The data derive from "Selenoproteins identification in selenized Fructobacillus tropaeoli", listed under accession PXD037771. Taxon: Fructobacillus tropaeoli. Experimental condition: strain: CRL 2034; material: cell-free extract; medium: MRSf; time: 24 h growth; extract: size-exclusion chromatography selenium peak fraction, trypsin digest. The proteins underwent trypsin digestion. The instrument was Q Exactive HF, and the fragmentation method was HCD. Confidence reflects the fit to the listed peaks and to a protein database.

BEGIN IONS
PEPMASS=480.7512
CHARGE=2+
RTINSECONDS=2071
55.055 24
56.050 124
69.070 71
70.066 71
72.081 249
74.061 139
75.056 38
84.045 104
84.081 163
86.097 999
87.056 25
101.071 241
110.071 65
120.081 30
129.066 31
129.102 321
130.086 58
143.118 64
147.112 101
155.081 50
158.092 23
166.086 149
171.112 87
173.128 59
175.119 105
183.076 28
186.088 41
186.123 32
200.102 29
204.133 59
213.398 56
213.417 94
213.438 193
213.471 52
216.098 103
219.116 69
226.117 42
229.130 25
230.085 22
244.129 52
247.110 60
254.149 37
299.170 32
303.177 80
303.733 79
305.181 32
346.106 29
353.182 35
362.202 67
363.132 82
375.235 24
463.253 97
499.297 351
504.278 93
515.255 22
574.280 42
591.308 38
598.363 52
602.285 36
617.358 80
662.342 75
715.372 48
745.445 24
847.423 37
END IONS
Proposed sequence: TNM[Oxidation]VPGVAR, high
Mods: oxidation on M3
Calculated monoisotopic mass: 959.4859 Da
Share of listed intensity explained: 22%
Cleavages seen: 4 of 8
From protein: Acetylornithine deacetylase/Succinyl-diaminopimelate desuccinylase or related deacylase (ArgE) (FTRO_0013150, A0A3F3H6M6)
Position in protein: 215-223
Taxon: Fructobacillus tropaeoli
Order taken from the database: T1-N2, P5-A8
Ion assignments: y1 175.12, y5 499.30, y6 598.36, b2 216.10, b3 363.13, y1-NH3 158.09, y2-NH3 229.13, b3-NH3 346.11, a1 74.06, internal VPG 254.15, P immonium 70.07, V immonium 72.08, N immonium 87.06